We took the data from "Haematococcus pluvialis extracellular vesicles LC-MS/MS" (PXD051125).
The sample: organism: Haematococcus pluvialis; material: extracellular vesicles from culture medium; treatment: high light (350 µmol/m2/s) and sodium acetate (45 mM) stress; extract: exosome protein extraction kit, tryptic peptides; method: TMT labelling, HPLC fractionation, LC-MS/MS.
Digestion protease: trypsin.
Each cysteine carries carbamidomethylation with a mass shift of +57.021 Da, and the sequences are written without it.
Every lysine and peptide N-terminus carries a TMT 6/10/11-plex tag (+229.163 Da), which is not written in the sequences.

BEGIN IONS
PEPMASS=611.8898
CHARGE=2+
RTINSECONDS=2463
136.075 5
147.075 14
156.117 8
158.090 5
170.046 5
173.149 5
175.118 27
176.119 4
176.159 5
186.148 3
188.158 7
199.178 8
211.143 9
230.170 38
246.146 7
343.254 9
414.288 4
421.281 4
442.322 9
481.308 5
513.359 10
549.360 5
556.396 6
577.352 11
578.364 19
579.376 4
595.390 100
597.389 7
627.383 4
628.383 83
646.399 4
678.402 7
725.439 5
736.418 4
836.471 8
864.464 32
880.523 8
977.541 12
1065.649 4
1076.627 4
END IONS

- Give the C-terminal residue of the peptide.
  R = arginine.

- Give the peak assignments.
  175.118 y1 +R; 595.390 y5; 880.523 y8 +VAD; 343.254 b1 +I; 442.322 b2 +V; 513.359 b3 +A; 628.383 b4 +D; 725.439 b5 +P; 158.090 y1-17; 481.308 y4-17; 578.364 y5-17; 211.143 int. PL; 421.281 int. PPLL; 230.170 intact tag; 176.119 y1 M+1

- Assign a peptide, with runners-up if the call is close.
  IVADPPLLR
Certainty: secure, 99%

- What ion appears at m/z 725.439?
  m/z: 725.439 | Ion: b5 | Description: the first 5 residues (IVADP), charge 1+